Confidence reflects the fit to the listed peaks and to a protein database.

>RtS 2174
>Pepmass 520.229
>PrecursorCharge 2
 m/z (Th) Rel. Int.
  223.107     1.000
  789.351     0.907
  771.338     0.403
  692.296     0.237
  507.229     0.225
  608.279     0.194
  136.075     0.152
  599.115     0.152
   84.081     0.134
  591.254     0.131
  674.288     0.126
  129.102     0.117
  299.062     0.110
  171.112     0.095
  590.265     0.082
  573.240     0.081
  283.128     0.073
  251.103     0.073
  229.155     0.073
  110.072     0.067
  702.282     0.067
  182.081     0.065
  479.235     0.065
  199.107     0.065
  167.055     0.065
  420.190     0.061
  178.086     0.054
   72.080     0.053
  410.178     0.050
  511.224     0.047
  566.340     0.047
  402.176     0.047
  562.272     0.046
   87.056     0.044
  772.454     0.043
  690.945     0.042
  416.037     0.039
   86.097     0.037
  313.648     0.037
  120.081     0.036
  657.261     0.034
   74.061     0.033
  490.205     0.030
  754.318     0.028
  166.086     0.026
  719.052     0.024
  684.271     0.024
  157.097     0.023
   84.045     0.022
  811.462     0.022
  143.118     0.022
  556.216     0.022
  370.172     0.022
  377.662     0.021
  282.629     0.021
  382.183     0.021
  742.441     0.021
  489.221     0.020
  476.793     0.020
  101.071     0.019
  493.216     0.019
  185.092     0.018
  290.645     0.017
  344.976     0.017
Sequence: SYPTGNHTY, near certain
Modified residues: none
Chemical formula: C46H62N12O16
Calculated mass: 1038.4407 Da
Intensity explained: 70%
Protein match: Paxillin (PXN, P49023)
Position in protein: 32-40
Protein's organism: Homo sapiens
Precursor neutral mass: 1038.443 Da
Order not fixed by the main ion series: S1-Y2, G5-N6
Assignments: imm. T (74.061), imm. N (87.056), imm. H (110.072), imm. Y (136.075), int(PT-CO) (171.112), y1 (182.081), int(PT) (199.107), a2 (223.107), b2 (251.103), y2 (283.128), int(PTGN) (370.172), y3-H2O (402.176), int(TGNH) (410.178), y3 (420.190), int(PTGNH) (507.229), prec-H2O(2+) (511.224), y5-H2O (573.240), y5 (591.254), int(PTGNHT) (608.279), y6-H2O (674.288), y6 (692.296), y7-H2O (771.338), y7 (789.351)

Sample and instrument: The sample originates from Homo sapiens. Experimental condition: extract: MHC class I immunoprecipitated peptides. No protease was added before measurement. Spectra from orbitrap.